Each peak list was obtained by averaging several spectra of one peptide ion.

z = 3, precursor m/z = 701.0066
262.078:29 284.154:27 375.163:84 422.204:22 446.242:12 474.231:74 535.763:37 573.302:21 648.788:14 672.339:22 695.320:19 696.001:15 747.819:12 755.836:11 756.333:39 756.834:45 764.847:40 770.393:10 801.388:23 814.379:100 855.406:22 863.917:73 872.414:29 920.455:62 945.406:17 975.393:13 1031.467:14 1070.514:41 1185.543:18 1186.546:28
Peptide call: TC(+57.02)LVVQSQDPTAEHLMGSK (0.99)
Modifications: carbamidomethylation on C2 | Share of listed intensity explained: 87% | Backbone bonds with an ion: 10 of 18 | Order taken from the database: T1-C2, Q6-Q8, P10-T11, H14-L15, M16-K19
Assigned peaks:
814.379	y15(2+)
375.163	b3
474.231	b4
863.917	y16(2+)
920.455	y17(2+)
756.834	y14-17(2+) isotope
1070.514	y10
764.847	y14(2+)
756.333	y14-17(2+)
535.763	y10(2+)
262.078	b2
872.414	y8
801.388	y7
855.406	y8-17
672.339	y6
422.204	y4
573.302	b5
695.320	precursor-17(3+)
1185.543	y11
648.788	y12-17(2+)
1031.467	b9
446.242	a4
755.836	y14-18(2+)

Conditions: The sample was prepared from Zea mays. Frag. method: CID.